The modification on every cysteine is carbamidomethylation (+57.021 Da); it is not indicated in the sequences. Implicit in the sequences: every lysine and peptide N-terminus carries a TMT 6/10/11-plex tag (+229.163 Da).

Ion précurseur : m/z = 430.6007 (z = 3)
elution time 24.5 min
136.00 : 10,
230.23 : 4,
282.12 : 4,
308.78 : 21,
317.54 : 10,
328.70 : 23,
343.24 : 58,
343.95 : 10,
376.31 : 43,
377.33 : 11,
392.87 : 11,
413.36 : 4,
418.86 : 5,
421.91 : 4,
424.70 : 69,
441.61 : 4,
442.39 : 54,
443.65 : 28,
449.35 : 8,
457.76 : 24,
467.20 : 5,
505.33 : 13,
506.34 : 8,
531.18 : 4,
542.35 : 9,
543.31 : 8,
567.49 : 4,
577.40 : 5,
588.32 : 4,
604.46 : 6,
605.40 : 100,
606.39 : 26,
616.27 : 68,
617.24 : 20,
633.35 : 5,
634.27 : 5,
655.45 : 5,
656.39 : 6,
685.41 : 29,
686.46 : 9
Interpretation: YPDPVIK
Estimated confidence: probable, 90%
Close rivals: nothing close
Modifications: only the fixed ones; Cleavages seen: 3 of 6; Protein's organism: Homo sapiens
Interpreted peaks: b3 = 605.40, precursor-H2O 3+ = 424.70, y4 2+ = 343.24, y1 = 376.31, y4 = 685.41, b3 M+1 = 606.39, b6 2+ = 457.76, y1 M+1 = 377.33, Imm-Y = 136.00, y4 M+1 = 686.46, a3 = 577.40, y3 = 588.32

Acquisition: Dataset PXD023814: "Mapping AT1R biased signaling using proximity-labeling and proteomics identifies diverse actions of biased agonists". The sample is from Homo sapiens. Sample details: material: cells (streptavidin-enriched proximity-labeled proteins); genotype: doxycycline-inducible AT1R-APEX overexpression; extract: biotin-streptavidin enrichment; method: TMT multiplexed labeling, Orbitrap. Protein digestion was performed with trypsin. Fragmentation = CID. Fragment m/z values are accurate only to about 0.5.